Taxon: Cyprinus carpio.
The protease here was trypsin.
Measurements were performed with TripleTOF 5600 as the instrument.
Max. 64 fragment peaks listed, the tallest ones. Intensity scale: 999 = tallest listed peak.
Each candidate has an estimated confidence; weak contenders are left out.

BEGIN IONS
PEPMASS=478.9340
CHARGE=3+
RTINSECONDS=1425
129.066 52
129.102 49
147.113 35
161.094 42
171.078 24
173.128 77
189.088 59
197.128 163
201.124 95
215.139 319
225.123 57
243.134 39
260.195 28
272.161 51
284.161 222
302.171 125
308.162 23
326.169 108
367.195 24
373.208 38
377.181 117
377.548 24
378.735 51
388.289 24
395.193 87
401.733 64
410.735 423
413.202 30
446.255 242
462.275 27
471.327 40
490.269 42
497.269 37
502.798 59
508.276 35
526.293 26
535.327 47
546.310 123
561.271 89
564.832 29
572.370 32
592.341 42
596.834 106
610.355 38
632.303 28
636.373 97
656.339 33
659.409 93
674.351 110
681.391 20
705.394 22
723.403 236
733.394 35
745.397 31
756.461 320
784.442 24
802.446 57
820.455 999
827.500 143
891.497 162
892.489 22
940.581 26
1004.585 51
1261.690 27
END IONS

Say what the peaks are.
m/z 147.113: y1
m/z 260.195: y2
m/z 388.289: y3
m/z 535.327: y4
m/z 636.373: y5
m/z 723.403: y6
m/z 820.455: y7
m/z 410.735: y7^2
m/z 891.497: y8
m/z 446.255: y8^2
m/z 1004.585: y9
m/z 502.798: y9^2
m/z 546.310: y10^2
m/z 596.834: y11^2
m/z 243.134: b2
m/z 129.102: y1-18
m/z 471.327: y4-64
m/z 659.409: y6-64
m/z 705.394: y6-18
m/z 756.461: y7-64
m/z 802.446: y7-18
m/z 378.735: y7-64^2
m/z 401.733: y7-18^2
m/z 827.500: y8-64
m/z 940.581: y9-64
m/z 564.832: y11-64^2
m/z 225.123: b2-18
m/z 326.169: b3-18
m/z 413.202: b4-18
m/z 526.293: b5-18
m/z 215.139: a2
m/z 171.078: int TS-18
m/z 173.128: int SL-28
m/z 189.088: int TS
m/z 201.124: int SL
m/z 272.161: int SLA
m/z 284.161: int ITS-18
m/z 302.171: int ITS
m/z 373.208: int TSLA
m/z 490.269: int TM(ox)KI
m/z 561.271: int PSTM(ox)K
m/z 674.351: int PSTM(ox)KI

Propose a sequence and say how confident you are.
1. EITSLAPSTM(ox)KIK (prob. 0.99)

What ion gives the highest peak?
m/z 820.455 represents y7, namely the last 7 residues (PSTMKIK), charge 1+.

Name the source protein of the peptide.
Actin, cytoplasmic 1 (actb, P83750), residues 316 to 328 (not unique: other genes encoding it, 4).

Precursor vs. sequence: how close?
Calculated m/z 478.9339 implies an error of +0.1 ppm.